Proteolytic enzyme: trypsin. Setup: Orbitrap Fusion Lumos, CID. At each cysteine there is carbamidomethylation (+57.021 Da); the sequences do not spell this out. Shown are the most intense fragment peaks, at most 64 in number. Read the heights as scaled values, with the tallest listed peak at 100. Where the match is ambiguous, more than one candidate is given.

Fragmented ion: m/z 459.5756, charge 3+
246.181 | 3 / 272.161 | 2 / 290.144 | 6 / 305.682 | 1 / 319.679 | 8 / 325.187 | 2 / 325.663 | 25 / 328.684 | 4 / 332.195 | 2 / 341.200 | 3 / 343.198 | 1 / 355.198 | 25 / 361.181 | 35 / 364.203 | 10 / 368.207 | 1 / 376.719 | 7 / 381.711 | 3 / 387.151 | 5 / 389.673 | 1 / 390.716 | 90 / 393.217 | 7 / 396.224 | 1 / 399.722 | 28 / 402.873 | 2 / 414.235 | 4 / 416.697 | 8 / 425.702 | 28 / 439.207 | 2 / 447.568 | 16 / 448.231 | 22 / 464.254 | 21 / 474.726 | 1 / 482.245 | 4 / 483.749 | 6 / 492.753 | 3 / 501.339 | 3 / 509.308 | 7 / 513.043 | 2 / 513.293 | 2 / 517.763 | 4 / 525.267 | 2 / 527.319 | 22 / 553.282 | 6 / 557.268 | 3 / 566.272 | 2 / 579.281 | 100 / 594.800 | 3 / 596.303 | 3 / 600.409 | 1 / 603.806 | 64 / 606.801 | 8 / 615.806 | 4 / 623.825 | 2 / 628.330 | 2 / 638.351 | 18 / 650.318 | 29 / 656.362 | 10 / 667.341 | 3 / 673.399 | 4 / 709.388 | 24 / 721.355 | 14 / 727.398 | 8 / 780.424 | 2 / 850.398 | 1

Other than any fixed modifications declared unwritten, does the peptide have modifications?
Yes. To report: oxidation on M12.

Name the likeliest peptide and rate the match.
GLTAAIEAADAM[Oxidation]VK
Match probability: 99%
Lower-ranked matches: none

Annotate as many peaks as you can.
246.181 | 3 y2 / 272.161 | 2 b3 / 290.144 | 6 y5++ / 305.682 | 1 ? / 319.679 | 8 ? / 325.187 | 2 b4-H2O / 325.663 | 25 y6++ / 328.684 | 4 ? / 332.195 | 2 ? / 341.200 | 3 ? / 343.198 | 1 b4 / 355.198 | 25 ? / 361.181 | 35 y7++ / 364.203 | 10 ? / 368.207 | 1 ? / 376.719 | 7 ? / 381.711 | 3 ? / 387.151 | 5 int. EAAD / 389.673 | 1 ? / 390.716 | 90 ? / 393.217 | 7 y3 / 396.224 | 1 b5-H2O / 399.722 | 28 ? / 402.873 | 2 y12+++ / 414.235 | 4 b5 / 416.697 | 8 y8-H2O++ / 425.702 | 28 y8++ / 439.207 | 2 ? / 447.568 | 16 ? / 448.231 | 22 ? / 464.254 | 21 y4 / 474.726 | 1 ? / 482.245 | 4 y9++ / 483.749 | 6 ? / 492.753 | 3 ? / 501.339 | 3 ? / 509.308 | 7 b6-H2O / 513.043 | 2 ? / 513.293 | 2 ? / 517.763 | 4 y10++ / 525.267 | 2 ? / 527.319 | 22 b6 / 553.282 | 6 y11++ / 557.268 | 3 ? / 566.272 | 2 ? / 579.281 | 100 y5 / 594.800 | 3 y12-H2O++ / 596.303 | 3 ? / 600.409 | 1 ? / 603.806 | 64 y12++ / 606.801 | 8 ? / 615.806 | 4 ? / 623.825 | 2 ? / 628.330 | 2 ? / 638.351 | 18 b7-H2O / 650.318 | 29 y6 / 656.362 | 10 b7 / 667.341 | 3 ? / 673.399 | 4 ? / 709.388 | 24 b8-H2O / 721.355 | 14 y7 / 727.398 | 8 b8 / 780.424 | 2 b9-H2O / 850.398 | 1 y8